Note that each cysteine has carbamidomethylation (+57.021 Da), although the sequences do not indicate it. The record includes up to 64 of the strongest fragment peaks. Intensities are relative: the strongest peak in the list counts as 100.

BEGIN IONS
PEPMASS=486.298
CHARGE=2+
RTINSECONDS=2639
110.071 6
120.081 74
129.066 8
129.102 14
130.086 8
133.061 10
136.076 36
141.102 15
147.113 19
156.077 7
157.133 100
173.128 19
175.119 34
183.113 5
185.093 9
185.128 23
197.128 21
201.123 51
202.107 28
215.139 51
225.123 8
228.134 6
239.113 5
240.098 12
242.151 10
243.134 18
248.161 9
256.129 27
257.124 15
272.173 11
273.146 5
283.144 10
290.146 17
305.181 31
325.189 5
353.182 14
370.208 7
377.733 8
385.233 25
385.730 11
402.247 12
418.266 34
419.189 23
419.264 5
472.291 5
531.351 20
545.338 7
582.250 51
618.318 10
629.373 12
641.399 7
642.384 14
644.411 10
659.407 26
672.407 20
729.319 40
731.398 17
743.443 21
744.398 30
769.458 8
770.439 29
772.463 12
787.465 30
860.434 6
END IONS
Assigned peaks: y1 147.11, y2 248.16, y3 305.18, y4 418.27, y5 531.35, y6 659.41, y7 787.47, b2 185.13, y1-H2O 129.10, y1-NH3 130.09, y4-NH3++ 201.12, y6-H2O 641.40, y6-NH3 642.38, y7-H2O 769.46, y7-NH3 770.44, y7-H2O++ 385.23, a2 157.13, int(LQQ) 370.21
Proposed peptides:
1) ALQQILGTK | near certain
Mods: none
Theoretical neutral mass: 970.5811 Da
Matched intensity: 37%
Bonds covered: 7 of 8
Taxon: Homo sapiens
Measured neutral mass: 970.581 Da
Cleavage: one end was not made by the enzyme
Order not shown by the fragments: A1-L2

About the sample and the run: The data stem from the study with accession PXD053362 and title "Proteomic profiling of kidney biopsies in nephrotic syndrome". Derived from Homo sapiens. The protease here was trypsin. Mass spectrometer Orbitrap Exploris 480, fragmentation HCD.